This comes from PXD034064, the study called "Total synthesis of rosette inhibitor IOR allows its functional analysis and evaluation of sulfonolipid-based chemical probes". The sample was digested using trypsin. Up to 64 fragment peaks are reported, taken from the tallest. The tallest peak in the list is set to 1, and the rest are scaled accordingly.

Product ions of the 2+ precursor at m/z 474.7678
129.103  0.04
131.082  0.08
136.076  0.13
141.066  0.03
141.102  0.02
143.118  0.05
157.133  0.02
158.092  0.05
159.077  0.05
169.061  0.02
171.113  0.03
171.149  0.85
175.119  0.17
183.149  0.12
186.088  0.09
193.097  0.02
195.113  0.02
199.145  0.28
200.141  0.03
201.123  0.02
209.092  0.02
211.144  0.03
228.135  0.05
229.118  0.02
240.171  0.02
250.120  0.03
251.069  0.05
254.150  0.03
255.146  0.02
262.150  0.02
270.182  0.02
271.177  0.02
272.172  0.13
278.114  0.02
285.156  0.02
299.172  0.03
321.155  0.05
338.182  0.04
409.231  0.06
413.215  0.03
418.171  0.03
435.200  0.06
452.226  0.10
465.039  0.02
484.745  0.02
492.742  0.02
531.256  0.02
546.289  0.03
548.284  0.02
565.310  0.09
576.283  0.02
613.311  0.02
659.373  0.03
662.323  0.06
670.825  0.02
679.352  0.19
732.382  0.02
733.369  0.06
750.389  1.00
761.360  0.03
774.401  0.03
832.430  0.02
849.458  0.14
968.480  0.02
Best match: VVANINYR (confidence 0.99)
Monoisotopic mass: 947.5189 Da; Error: +2.3 ppm; Intensity explained: 76%; Bond coverage: 7 of 7; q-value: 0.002; From protein: Cell envelope biogenesis protein OmpA (GCM10007049_12110, A0A918UMP6); Measured neutral mass: 947.521 Da; Residues whose order the peaks leave open: none
Fragment assignments:
129.103  0.04 "?"
131.082  0.08 "?"
136.076  0.13 "immonium Y"
141.066  0.03 "?"
141.102  0.02 "?"
143.118  0.05 "internal VA-28"
157.133  0.02 "?"
158.092  0.05 "y1-17"
159.077  0.05 "?"
169.061  0.02 "?"
171.113  0.03 "internal VA"
171.149  0.85 "a2"
175.119  0.17 "y1"
183.149  0.12 "?"
186.088  0.09 "internal AN"
193.097  0.02 "?"
195.113  0.02 "?"
199.145  0.28 "b2"
200.141  0.03 "internal NI-28"
201.123  0.02 "?"
209.092  0.02 "?"
211.144  0.03 "?"
228.135  0.05 "internal NI"
229.118  0.02 "?"
240.171  0.02 "?"
250.120  0.03 "internal NY-28"
251.069  0.05 "?"
254.150  0.03 "?"
255.146  0.02 "?"
262.150  0.02 "?"
270.182  0.02 "b3"
271.177  0.02 "?"
272.172  0.13 "?"
278.114  0.02 "internal NY"
285.156  0.02 "internal VAN"
299.172  0.03 "internal ANI"
321.155  0.05 "y2-17"
338.182  0.04 "y2"
409.231  0.06 "?"
413.215  0.03 "internal ANIN"
418.171  0.03 "?"
435.200  0.06 "y3-17"
452.226  0.10 "y3"
465.039  0.02 "?"
484.745  0.02 "?"
492.742  0.02 "?"
531.256  0.02 "?"
546.289  0.03 "?"
548.284  0.02 "y4-17"
565.310  0.09 "y4"
576.283  0.02 "?"
613.311  0.02 "?"
659.373  0.03 "?"
662.323  0.06 "y5-17"
670.825  0.02 "?"
679.352  0.19 "y5"
732.382  0.02 "?"
733.369  0.06 "y6-17"
750.389  1.00 "y6"
761.360  0.03 "?"
774.401  0.03 "?"
832.430  0.02 "y7-17"
849.458  0.14 "y7"
968.480  0.02 "?"